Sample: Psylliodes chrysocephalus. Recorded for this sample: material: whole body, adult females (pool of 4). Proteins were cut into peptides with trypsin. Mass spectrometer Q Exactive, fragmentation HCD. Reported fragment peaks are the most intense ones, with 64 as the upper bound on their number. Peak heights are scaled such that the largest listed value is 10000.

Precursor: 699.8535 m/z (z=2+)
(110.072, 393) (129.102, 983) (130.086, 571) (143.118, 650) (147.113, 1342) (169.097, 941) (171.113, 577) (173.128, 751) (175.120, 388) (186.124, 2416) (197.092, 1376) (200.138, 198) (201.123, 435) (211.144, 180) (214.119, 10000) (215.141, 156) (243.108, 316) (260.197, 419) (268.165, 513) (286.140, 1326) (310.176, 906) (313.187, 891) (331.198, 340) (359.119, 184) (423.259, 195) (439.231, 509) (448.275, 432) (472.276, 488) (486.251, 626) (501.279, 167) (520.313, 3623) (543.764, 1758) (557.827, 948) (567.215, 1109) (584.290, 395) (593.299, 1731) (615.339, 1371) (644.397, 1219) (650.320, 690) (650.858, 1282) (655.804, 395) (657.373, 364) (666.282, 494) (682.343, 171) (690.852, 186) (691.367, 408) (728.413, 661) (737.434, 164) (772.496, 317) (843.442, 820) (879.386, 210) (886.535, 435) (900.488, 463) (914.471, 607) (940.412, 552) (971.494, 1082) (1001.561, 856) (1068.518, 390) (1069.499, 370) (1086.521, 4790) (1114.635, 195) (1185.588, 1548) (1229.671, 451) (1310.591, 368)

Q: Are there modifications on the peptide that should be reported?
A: Yes. Modification(s): deamidation on N4.

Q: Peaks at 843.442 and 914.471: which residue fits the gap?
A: gap=71.029; residue=alanine (A); residue mass=71.037

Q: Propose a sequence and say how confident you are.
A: VNVN[+0.9840]GADAHPLYK (99%)

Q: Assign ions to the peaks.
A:
147.11  y1
310.18  y2
423.26  y3
520.31  y4
657.37  y5
728.41  y6
843.44  y7
914.47  y8
971.49  y9
486.25  y9++
1086.52  y10
543.76  y10++
1185.59  y11
593.30  y11++
650.32  y12++
214.12  b2
313.19  b3
129.10  y1-H2O
130.09  y1-NH3
1068.52  y10-H2O
1069.50  y10-NH3
584.29  y11-H2O++
197.09  b2-NH3
186.12  a2
690.85  prec-H2O++
211.14  int PL
359.12  int N[+0.9840]GAD
110.07  immonium H

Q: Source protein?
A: Glutathione peroxidase (PSYICH_LOCUS2376, A0A9P0CMV6), residues 152 to 164.

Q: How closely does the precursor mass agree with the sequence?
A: The error is -1.1 ppm, given a calculated m/z of 699.8542.